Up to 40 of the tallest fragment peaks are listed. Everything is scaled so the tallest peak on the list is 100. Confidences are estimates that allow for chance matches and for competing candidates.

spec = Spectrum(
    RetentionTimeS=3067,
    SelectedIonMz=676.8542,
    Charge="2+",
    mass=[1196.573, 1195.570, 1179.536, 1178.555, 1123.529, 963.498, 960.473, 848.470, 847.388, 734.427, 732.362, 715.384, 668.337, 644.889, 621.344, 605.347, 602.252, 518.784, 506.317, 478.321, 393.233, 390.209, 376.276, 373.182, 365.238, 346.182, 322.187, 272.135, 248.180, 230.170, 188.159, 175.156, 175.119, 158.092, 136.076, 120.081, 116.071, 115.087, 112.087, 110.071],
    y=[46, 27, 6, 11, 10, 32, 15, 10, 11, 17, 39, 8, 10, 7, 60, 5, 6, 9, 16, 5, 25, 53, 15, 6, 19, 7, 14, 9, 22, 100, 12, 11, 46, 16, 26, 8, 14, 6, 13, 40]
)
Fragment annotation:
y1	175.119
y3	390.209
y6	732.362
y7	847.388
y8	960.473
b1	393.233
b2	506.317
b3	621.344
b4	734.427
b5	848.470
b6	963.498
y1-NH3	158.092
y2-NH3	272.135
y3-NH3	373.182
y5-NH3	602.252
a1	365.238
a2	478.321
p-NH3^2	668.337
imm(R-NH3)	112.087
imm(Y)	136.076
tag ion	230.170
Possible peptides: {"[+229.1629]-YIDINDTNR": "very strong, 99%"}
PTMs: a TMT 6/10/11-plex tag on the N-terminus
Chemical formula: C55[13C]4H94N15[15N]O20
Calculated monoisotopic mass: 1351.6935 Da
Precursor error: +0.3 ppm
Backbone bonds with an ion: 7 of 8
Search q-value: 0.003
From protein: Phosphatase 2A regulatory subunit-related protein, putative (PF3D7_1356400, Q8IDD8)
Position in protein: 706-714
Termini: one end was not made by the enzyme
Order not shown by the fragments: T7-N8

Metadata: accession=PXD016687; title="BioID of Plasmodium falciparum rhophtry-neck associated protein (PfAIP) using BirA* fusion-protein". organism=Plasmodium falciparum. The study characterises the rhoptry protein ARO and its interacting protein AIP in Plasmodium falciparum and their role in red blood cell invasion. Proximity biotinylation (DiQ-BioID) was used: parasites expressing PfAIP-2xFKBP-GFP and a mCherry-FRB-BirA* ligase were split into rapalog-treated and untreated cultures, biotinylated proteins were enriched and compared by TMT labelling. For digestion, trypsin was used.